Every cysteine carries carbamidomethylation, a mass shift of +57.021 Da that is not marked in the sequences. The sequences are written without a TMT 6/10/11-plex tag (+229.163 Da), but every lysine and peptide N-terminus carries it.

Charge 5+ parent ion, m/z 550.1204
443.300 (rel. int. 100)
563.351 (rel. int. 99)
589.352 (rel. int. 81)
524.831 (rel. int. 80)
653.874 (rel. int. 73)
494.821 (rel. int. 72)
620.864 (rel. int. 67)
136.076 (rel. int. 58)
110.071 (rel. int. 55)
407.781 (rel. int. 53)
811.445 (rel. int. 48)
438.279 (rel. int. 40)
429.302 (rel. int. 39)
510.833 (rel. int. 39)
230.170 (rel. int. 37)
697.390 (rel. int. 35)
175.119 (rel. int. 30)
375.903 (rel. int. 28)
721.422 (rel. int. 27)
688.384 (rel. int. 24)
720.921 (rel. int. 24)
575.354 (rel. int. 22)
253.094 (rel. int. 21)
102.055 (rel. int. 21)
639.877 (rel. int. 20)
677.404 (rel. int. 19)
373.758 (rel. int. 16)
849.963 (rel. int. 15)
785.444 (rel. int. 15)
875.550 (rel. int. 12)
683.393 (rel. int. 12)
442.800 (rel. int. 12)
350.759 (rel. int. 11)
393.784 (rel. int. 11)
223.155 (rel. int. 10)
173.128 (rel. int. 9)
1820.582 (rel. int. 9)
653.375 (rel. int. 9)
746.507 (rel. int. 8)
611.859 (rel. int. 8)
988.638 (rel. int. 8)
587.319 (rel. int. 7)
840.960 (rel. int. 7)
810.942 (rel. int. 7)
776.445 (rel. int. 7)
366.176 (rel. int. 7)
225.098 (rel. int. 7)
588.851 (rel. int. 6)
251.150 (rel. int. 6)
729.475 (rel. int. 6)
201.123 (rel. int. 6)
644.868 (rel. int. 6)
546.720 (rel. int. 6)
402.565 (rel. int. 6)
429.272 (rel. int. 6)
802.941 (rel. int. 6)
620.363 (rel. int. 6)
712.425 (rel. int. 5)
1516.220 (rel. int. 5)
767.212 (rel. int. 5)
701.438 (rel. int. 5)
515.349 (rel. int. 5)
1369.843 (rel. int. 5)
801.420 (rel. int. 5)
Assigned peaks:
b(4)(2+) 443.30
y(7)(2+) 563.35
b(6)(2+) 589.35
b(5)(2+) 524.83
b(7)(2+) 653.87
y(6)(2+) 494.82
y(8)(2+) 620.86
imm Y 136.08
imm H 110.07
b(3)(2+) 407.78
b(10)(2+) 811.45
y(5)(2+) 438.28
whole tag 230.17
b(8)(2+) 697.39
y(1) 175.12
y(7)(3+) 375.90
y(10)(2+)+i 721.42
b(8)-H2O(2+) 688.38
y(10)(2+) 720.92
int DH 253.09
imm E 102.06
y(9)(2+) 677.40
y(4)(2+) 373.76
y(12)(2+) 849.96
y(11)(2+) 785.44
y(5) 875.55
b(2)(2+) 350.76
int HL-CO 223.16
int SL-CO 173.13
y(4) 746.51
y(8)-H2O(2+) 611.86
y(6) 988.64
y(12)-H2O(2+) 840.96
y(11)-H2O(2+) 776.45
int LDH 366.18
int DH-CO 225.10
int HL 251.15
y(4)-NH3 729.48
int SL 201.12
b(7)-H2O(2+) 644.87
parent-NH3(5+) 546.72
y(5)-H2O(2+) 429.27
int ETLK 701.44
y(2)-NH3 515.35
Proposed peptide: IKNAYEESLDHLETLKR
Posterior probability: 99%
Formula: C114[13C]12H207N28[15N]3O36
Matched intensity: 84%
Source protein: Myosin-1 (Myh1, Q5SX40)
Protein's organism: Mus musculus

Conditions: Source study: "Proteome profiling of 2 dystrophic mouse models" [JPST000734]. This sample is of Mus musculus origin. Conditions of this sample: strain: C57BL/6 background; material: tibialis anterior muscle; health: mixed: healthy and Duchenne muscular dystrophy models; time: 16 weeks of age; multiplexed genotypes: wild type, mdx, mdx52 (3 mice each). Protease used: trypsin. Peptides were fragmented with HCD and the spectra were recorded on Q Exactive.